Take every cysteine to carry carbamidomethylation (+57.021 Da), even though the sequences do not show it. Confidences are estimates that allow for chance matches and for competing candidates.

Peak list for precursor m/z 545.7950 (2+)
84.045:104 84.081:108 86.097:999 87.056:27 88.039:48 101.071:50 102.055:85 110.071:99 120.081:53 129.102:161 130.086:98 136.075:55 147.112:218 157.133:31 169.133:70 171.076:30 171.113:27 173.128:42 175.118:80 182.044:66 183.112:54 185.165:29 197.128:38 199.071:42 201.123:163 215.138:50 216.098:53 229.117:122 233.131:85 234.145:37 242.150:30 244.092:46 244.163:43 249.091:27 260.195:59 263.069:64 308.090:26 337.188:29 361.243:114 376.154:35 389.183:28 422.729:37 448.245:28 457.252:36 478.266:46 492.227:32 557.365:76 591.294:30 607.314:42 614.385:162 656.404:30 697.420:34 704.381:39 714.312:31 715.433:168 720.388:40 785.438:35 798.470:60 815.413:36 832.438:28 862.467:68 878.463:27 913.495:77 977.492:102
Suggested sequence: IDM(+15.99)TGPVTIK 0.99
Modified residues: oxidation on M3 | Calculated monoisotopic mass: 1089.5740 Da | Matched intensity: 65% | Source protein: Heme-binding protein 2 (soul5, A0ACD6B660) | Organism: Danio rerio | Order taken from the database: P6-V7
Marked peaks: 147.112 (y1); 260.195 (y2); 361.243 (y3); 557.365 (y5); 614.385 (y6); 715.433 (y7); 862.467 (y8); 977.492 (y9); 229.117 (b2); 376.154 (b3); 129.102 (y1-18); 130.086 (y1-17); 697.420 (y7-18); 798.470 (y8-64); 422.729 (y8-18^2); 913.495 (y9-64); 201.123 (a2); 169.133 (PV-28 internal); 197.128 (PV internal); 215.138 (TI internal); 249.091 (M(+15.99)T internal); 263.069 (DM(+15.99) internal); 84.081 (imm K-17); 86.097 (imm L/I); 88.039 (imm D)
Probably co-isolated: M(+15.99)LQLVEESK (2+), giving 234.145 (y2); 389.183 (b3); 492.227 (y4); 591.294 (y5); 704.381 (y6); 832.438 (y7)

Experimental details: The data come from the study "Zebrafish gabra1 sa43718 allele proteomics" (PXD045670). Sample source (organism): Danio rerio. Proteomics of whole brain homogenates from zebrafish larvae carrying the gabra1 sa43718 nonsense allele compared with wildtype siblings. Pools of nine brains per genotype with two biological replicates were analysed to find proteins with abnormal expression after loss of gabra1 function. Sample details: material: whole brain homogenate. Protease used: trypsin. Measured on Q Exactive.